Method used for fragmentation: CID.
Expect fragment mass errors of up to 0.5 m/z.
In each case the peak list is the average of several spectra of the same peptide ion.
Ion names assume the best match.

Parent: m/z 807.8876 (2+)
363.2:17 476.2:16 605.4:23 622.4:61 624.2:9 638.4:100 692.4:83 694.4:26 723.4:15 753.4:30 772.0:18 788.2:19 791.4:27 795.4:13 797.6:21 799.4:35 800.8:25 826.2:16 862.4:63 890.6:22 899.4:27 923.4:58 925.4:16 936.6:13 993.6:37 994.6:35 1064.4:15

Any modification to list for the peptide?
Yes, namely cyclisation to pyroglutamate on Q1.

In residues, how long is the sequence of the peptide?
15 residues.

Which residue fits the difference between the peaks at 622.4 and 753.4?
Gap of 131.0 observed, consistent with residue mass 131.0 for methionine (M).

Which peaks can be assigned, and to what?
y3+ at 363.2, y4+ at 476.2, y5+ at 605.4, y6+ at 692.4, y7+ at 791.4, y8+ at 862.4, y9+ at 993.6, y10+ at 1064.4, y12++ at 638.4, b6+ at 622.4, b7+ at 753.4, b9+ at 923.4

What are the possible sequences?
Q[-17.0265]DLPNAMAVSELTDK - confident, 99%

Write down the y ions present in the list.
y3, y4, y5, y6, y7, y8, y9, y10 and y12.

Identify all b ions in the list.
b6, b7 and b9.

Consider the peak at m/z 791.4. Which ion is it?
m/z 791.4 is due to y7+, that is, the last 7 residues (VSELTDK), charge 1+.